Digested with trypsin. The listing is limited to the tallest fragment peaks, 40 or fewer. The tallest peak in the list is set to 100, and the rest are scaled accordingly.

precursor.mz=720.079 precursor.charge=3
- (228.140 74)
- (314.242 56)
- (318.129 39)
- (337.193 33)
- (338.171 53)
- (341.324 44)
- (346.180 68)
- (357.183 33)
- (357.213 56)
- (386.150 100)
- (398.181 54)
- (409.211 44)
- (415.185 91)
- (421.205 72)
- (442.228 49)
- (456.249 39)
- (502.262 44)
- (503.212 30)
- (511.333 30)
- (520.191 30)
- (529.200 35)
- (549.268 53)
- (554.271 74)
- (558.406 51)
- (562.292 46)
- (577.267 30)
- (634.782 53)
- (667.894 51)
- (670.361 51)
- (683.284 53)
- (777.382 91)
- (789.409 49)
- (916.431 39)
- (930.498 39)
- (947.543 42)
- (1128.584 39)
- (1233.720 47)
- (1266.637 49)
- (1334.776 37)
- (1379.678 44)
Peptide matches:
1) AVNLLPSETVQDIYGIVAKK	tentative
Measured neutral mass: 2157.215 Da
Fragment annotation: b5 = 511.333, y5 = 558.406, y12 2+ = 667.894, y11 = 1233.720, y12 = 1334.776